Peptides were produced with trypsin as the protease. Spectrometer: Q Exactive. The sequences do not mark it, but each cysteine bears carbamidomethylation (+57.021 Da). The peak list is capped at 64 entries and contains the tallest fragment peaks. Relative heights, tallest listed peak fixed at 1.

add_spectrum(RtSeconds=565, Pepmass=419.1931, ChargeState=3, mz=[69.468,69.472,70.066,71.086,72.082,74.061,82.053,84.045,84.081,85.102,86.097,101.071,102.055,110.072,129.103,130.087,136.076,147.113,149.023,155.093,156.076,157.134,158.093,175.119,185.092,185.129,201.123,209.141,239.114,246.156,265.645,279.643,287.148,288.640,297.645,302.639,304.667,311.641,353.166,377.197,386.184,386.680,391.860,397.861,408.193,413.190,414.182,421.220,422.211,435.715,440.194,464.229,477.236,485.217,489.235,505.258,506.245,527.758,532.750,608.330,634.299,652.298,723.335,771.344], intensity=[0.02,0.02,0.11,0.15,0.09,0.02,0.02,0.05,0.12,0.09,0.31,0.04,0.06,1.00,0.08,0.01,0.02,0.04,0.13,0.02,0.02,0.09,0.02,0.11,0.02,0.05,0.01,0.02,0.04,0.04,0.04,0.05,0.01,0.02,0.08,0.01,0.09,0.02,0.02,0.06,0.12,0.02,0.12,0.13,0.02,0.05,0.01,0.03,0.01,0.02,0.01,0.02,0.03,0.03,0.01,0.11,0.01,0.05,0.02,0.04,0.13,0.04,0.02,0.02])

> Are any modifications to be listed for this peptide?
Yes - oxidation on M3.

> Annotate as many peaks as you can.
72.082	immonium V
74.061	immonium T
84.045	immonium E-H2O
101.071	immonium Q
102.055	immonium E
110.072	immonium H
158.093	y1-NH3
175.119	y1
239.114	b2
246.156	y2
302.639	b5-H2O 2+
311.641	b5 2+
377.197	y3
386.184	y6 2+
397.861	prec-CH4SO 3+
413.190	prec-H2O 3+
421.220	b4-CH4SO
435.715	y7 2+
440.194	b7 2+
485.217	b4
505.258	y4
634.299	y5

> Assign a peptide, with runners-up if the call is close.
HTM(ox)VHEQMAR (confidence 99%)

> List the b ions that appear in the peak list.
b2, b4, b5 and b7.

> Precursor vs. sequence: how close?
The m/z calculates to 419.1939, so the error is -1.8 ppm.